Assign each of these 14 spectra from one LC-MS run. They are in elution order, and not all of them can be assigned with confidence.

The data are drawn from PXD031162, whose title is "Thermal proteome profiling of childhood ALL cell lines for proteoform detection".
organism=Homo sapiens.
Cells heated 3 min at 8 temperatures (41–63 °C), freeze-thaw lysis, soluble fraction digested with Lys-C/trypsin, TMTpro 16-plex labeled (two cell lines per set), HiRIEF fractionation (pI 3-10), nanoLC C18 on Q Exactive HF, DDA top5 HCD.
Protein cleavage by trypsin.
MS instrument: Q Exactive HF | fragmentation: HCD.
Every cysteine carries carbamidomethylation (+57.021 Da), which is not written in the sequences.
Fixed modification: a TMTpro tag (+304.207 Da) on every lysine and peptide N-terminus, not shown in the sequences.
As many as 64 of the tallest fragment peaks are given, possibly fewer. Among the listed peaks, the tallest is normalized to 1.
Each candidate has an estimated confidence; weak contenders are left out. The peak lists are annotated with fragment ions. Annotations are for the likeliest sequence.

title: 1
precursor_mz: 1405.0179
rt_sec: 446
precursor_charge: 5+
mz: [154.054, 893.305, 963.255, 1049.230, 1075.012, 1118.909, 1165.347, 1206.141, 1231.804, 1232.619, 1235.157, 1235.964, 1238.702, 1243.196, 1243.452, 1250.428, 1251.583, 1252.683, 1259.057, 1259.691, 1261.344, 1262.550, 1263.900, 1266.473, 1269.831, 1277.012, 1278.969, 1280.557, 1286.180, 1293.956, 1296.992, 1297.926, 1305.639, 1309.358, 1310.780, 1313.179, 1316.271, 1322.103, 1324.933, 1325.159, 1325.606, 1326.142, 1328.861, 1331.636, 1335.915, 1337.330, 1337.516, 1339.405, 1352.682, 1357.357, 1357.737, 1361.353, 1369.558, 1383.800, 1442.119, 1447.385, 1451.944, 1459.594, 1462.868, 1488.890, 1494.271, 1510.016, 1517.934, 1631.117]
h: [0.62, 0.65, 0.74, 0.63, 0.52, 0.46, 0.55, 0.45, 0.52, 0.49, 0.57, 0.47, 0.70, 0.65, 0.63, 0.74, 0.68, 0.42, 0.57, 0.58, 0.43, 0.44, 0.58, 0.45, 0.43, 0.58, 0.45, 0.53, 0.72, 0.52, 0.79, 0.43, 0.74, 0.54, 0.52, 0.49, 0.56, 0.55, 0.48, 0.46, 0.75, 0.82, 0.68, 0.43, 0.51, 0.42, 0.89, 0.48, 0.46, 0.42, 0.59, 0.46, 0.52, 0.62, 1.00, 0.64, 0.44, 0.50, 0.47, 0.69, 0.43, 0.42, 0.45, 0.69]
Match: none found

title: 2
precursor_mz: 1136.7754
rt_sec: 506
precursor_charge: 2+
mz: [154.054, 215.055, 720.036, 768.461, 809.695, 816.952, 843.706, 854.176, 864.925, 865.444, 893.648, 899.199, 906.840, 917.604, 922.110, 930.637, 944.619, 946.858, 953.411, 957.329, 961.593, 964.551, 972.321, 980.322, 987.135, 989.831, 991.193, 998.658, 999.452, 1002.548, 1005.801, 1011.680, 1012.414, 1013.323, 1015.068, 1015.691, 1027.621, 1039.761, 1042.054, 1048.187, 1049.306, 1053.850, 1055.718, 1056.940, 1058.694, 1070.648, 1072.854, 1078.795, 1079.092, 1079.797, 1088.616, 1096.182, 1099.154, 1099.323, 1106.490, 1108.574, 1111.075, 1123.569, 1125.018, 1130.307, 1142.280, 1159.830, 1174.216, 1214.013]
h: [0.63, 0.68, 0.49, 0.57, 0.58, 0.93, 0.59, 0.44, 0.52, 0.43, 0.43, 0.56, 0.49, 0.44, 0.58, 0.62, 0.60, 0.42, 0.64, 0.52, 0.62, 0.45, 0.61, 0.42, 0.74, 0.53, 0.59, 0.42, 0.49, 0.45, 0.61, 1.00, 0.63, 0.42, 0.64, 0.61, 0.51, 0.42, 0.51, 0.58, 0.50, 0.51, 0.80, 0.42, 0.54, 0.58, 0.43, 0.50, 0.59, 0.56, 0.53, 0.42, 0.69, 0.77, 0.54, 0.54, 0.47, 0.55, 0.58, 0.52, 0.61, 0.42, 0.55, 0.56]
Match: no confident match

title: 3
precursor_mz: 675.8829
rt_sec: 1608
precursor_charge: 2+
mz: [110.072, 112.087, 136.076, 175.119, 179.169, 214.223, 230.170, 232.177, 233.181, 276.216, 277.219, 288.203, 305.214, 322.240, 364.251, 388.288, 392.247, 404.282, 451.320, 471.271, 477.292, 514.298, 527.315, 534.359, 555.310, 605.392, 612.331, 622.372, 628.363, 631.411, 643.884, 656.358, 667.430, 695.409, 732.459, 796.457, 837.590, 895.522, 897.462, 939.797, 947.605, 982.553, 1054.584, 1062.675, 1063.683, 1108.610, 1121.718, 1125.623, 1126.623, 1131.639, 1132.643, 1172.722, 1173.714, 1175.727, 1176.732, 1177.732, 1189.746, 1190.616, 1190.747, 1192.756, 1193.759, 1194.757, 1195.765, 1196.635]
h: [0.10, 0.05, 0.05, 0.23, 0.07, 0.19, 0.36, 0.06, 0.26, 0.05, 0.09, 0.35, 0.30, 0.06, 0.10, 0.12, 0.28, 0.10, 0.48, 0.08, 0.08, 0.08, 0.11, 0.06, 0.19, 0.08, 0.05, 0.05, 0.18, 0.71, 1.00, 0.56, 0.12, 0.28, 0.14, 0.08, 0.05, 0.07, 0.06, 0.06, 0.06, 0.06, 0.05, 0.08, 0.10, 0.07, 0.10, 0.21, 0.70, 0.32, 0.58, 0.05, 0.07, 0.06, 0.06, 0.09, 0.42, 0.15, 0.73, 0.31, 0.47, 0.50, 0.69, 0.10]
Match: no reliable match

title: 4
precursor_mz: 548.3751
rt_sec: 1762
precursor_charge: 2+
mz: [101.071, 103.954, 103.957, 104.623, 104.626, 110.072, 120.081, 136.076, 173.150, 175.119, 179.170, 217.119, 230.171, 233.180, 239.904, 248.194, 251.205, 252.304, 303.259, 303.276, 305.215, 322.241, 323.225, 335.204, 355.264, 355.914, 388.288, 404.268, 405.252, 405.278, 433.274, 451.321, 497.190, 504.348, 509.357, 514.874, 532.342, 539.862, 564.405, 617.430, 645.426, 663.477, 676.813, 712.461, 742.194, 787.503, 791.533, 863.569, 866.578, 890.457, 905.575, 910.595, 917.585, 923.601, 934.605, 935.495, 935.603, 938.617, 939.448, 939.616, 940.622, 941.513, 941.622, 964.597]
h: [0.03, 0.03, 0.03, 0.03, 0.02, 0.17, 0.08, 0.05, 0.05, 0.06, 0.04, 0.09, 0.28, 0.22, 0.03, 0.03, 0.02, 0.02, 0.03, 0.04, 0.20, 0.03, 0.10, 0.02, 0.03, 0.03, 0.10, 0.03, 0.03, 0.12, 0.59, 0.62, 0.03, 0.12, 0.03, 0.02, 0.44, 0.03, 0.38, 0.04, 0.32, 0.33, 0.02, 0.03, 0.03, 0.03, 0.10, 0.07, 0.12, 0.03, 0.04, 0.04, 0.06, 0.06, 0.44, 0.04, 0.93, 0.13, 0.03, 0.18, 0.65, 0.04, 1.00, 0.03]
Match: unknown

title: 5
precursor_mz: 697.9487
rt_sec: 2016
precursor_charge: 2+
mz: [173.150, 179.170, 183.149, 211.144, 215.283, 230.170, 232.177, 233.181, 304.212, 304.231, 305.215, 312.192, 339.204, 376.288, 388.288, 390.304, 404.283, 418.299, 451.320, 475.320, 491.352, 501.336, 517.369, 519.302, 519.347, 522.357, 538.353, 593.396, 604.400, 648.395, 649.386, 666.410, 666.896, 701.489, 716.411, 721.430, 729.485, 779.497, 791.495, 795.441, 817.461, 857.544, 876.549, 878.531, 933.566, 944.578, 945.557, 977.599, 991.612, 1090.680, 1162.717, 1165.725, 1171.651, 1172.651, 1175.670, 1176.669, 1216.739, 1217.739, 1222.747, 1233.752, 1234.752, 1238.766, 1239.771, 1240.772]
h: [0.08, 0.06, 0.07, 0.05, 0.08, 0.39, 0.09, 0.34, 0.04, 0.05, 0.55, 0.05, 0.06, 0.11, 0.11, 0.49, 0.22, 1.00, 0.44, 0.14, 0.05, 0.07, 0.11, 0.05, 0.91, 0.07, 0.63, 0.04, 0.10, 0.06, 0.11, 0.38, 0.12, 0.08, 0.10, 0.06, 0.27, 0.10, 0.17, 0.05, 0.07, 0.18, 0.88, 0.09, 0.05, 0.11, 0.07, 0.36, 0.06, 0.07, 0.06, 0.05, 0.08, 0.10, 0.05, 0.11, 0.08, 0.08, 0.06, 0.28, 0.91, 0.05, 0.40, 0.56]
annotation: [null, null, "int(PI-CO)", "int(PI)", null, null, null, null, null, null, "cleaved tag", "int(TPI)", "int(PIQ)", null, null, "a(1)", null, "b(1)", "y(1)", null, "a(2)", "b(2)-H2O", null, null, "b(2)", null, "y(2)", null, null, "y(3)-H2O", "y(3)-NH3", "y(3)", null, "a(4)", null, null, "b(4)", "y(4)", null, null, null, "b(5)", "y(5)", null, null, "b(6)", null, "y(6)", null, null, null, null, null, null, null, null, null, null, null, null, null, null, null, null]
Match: ITPIQSK
Estimated probability: 90%
Calculated mass: 1393.8790 Da
Backbone bonds with an ion: 6 of 6
Order not fixed by the main ion series: none

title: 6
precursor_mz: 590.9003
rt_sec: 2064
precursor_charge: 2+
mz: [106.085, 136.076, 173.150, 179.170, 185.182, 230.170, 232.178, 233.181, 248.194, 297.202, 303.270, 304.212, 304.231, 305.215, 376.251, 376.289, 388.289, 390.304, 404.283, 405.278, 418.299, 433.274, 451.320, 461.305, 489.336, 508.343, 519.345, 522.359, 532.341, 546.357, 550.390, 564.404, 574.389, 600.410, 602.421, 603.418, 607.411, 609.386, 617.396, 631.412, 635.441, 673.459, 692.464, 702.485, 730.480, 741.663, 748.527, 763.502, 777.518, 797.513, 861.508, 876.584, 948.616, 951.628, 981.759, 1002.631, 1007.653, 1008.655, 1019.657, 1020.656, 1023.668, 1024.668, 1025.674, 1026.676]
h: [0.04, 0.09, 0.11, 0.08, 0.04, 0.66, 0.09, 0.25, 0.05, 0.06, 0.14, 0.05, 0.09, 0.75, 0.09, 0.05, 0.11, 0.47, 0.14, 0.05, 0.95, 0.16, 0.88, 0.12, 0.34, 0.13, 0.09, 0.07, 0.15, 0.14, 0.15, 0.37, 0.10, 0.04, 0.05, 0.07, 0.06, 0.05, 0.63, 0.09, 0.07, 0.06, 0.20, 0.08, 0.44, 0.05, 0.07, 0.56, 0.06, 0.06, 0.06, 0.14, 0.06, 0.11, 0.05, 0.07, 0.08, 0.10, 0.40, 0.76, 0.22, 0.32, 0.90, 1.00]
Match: unidentified

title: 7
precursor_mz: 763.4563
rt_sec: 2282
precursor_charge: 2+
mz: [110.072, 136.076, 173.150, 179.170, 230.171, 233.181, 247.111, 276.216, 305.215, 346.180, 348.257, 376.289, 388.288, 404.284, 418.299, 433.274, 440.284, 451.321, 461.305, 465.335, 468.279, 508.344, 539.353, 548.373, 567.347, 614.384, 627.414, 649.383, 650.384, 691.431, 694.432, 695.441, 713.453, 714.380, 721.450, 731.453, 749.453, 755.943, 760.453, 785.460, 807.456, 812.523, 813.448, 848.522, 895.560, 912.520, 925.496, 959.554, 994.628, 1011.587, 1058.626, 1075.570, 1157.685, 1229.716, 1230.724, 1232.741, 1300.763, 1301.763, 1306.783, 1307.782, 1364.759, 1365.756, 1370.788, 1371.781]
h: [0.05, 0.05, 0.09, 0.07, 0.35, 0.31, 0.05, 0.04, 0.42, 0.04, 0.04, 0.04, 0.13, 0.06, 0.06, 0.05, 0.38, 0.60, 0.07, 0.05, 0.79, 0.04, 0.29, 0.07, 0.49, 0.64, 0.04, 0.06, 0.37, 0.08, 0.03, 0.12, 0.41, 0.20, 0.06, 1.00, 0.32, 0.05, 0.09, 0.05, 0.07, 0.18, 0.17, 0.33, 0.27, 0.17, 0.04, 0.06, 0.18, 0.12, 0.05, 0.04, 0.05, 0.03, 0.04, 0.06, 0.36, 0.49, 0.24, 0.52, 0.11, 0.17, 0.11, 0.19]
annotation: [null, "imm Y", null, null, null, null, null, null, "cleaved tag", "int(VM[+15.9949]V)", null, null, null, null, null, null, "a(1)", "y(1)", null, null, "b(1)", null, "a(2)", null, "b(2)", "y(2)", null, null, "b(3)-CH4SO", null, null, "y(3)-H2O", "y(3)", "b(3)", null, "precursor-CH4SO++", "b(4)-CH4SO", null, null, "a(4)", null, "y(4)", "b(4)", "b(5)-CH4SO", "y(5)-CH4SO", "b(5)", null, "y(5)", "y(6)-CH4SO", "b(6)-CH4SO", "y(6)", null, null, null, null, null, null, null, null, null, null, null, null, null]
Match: YVM[+15.9949]VVYK
Estimated probability: 90%
Calculated mass: 1524.8871 Da
Backbone bonds with an ion: 6 of 6
Order not fixed by the main ion series: none

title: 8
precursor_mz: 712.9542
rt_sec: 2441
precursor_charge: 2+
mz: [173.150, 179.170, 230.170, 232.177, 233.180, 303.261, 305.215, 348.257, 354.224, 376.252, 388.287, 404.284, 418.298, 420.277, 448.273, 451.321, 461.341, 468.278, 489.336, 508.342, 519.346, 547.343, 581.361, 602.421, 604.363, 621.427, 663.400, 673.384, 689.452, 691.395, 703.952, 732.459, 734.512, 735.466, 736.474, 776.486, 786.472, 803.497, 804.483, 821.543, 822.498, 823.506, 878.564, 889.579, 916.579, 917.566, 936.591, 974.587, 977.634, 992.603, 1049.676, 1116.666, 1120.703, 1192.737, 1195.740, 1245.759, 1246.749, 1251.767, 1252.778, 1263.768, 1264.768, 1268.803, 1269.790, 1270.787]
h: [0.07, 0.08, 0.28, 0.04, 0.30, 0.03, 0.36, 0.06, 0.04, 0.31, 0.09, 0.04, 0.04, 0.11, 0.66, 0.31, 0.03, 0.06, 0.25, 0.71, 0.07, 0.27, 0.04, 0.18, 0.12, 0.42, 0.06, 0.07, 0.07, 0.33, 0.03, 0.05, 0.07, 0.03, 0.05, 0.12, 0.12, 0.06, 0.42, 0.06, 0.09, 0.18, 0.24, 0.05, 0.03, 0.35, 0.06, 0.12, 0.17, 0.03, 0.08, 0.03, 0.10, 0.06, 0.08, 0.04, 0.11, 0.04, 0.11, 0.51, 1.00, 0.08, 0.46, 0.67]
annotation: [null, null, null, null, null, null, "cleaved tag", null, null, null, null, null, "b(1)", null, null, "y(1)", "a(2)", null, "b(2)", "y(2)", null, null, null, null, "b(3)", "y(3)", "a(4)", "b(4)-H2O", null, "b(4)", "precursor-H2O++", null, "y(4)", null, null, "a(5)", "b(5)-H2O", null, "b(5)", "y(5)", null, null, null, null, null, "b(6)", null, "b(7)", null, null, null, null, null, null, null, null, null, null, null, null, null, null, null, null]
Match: LADSLIGK
Estimated probability: 95%
Calculated mass: 1423.8896 Da
Backbone bonds with an ion: 7 of 7
Order not fixed by the main ion series: none

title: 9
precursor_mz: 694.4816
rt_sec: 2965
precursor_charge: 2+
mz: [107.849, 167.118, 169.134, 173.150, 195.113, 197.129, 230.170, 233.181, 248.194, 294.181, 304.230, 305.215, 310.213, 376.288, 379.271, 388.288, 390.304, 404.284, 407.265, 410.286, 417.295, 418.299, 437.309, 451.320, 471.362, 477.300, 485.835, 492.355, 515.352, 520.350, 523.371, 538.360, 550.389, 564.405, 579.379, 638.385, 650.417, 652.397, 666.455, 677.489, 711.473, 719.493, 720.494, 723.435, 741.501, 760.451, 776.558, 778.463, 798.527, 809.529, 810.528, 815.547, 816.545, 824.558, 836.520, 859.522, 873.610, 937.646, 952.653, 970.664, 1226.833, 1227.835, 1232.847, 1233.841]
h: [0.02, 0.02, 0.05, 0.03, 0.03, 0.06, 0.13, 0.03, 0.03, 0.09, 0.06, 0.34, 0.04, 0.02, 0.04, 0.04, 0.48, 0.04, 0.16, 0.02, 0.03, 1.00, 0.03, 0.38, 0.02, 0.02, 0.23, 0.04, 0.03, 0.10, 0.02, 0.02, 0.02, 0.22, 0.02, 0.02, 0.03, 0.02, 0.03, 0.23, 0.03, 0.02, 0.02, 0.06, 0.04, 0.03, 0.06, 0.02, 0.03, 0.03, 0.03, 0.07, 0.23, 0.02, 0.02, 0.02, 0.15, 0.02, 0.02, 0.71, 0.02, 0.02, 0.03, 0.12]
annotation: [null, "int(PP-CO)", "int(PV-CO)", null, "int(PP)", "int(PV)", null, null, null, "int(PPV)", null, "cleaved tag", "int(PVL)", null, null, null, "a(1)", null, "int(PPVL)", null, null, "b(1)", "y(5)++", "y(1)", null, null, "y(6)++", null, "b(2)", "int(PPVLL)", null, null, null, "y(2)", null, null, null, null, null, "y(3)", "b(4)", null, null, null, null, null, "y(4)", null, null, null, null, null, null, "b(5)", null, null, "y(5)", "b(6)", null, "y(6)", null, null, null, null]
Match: LPPVLLK
Estimated probability: 85%
Other candidates: something unlisted 15%
Calculated mass: 1386.9460 Da
Backbone bonds with an ion: 6 of 6
Order not fixed by the main ion series: none

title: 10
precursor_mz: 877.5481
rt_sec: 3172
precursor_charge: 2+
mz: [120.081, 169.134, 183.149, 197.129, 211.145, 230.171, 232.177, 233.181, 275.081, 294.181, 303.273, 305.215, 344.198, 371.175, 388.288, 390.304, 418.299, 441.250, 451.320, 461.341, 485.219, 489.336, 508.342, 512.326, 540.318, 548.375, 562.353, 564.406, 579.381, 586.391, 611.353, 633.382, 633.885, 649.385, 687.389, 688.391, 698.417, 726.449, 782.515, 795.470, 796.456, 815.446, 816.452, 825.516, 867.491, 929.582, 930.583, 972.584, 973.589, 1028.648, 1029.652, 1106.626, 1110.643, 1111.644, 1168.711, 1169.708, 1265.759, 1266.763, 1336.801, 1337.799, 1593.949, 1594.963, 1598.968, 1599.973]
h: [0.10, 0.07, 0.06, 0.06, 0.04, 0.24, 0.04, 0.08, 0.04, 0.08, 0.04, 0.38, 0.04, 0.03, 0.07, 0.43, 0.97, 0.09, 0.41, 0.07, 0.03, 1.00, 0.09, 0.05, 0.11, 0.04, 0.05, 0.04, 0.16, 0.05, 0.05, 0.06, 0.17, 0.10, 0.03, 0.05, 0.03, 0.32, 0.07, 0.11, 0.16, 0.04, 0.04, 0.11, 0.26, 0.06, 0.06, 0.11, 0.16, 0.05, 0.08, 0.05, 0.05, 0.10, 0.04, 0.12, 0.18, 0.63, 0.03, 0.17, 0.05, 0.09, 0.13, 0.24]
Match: no peptide assigned

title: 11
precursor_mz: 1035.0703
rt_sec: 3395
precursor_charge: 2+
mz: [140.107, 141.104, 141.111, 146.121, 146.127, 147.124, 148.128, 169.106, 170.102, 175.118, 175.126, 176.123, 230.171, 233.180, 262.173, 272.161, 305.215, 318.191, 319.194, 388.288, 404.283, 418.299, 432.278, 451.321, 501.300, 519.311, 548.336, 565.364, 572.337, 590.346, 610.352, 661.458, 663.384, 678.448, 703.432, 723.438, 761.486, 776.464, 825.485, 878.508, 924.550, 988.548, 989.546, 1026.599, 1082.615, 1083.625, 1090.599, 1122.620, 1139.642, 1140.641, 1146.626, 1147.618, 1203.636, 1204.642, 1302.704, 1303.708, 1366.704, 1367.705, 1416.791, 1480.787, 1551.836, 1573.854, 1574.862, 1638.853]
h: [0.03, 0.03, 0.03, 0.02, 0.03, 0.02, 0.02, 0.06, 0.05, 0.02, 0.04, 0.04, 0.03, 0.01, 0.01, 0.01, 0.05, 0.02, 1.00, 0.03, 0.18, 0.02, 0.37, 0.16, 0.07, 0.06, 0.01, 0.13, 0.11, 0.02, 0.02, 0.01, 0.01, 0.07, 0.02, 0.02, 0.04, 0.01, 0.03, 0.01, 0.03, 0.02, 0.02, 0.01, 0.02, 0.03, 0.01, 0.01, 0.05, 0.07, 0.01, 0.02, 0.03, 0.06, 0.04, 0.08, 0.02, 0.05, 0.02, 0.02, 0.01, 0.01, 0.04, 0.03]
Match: unidentified

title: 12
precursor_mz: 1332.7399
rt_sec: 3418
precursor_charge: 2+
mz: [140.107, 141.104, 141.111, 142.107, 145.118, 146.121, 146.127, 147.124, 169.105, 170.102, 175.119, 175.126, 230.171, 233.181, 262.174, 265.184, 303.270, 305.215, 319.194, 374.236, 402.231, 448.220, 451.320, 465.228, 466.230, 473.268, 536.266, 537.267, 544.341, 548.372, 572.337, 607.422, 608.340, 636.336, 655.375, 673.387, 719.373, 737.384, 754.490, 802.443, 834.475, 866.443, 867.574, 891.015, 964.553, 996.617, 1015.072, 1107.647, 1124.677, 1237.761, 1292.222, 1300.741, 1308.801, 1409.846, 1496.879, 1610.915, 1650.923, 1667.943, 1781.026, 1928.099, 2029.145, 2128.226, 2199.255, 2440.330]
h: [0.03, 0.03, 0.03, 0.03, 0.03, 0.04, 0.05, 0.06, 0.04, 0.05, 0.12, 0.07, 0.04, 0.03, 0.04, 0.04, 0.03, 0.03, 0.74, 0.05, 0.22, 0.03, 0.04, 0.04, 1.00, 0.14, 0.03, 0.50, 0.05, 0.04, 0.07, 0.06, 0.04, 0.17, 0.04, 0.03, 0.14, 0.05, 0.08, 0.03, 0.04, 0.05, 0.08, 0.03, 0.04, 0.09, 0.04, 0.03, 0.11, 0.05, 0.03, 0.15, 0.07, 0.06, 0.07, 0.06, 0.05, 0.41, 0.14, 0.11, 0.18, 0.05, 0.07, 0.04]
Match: none found

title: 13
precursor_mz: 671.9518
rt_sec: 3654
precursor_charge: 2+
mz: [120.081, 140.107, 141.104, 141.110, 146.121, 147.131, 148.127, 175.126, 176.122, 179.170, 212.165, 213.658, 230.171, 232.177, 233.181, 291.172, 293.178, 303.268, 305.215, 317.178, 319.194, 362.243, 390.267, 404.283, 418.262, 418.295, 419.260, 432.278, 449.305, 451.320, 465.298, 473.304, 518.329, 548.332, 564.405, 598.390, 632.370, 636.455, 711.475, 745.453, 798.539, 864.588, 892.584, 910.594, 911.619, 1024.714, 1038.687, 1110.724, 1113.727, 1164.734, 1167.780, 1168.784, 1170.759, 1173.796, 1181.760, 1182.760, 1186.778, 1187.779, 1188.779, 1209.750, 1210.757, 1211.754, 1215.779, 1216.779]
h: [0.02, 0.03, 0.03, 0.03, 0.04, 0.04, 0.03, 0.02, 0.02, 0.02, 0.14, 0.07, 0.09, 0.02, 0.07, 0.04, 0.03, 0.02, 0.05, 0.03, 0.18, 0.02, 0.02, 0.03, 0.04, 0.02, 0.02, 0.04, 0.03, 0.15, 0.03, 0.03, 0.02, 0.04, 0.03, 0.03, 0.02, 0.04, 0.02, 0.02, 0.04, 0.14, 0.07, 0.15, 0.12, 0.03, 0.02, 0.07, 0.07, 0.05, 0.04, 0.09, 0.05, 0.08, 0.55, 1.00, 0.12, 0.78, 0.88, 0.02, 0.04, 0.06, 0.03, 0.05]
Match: unassigned

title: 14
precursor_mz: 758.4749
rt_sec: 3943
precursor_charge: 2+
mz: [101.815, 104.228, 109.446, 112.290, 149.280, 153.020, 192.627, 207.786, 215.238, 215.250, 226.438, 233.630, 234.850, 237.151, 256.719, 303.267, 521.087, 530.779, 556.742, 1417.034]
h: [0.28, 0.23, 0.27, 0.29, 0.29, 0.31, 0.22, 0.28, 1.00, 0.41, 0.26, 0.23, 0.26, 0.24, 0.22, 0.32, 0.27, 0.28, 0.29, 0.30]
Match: unidentified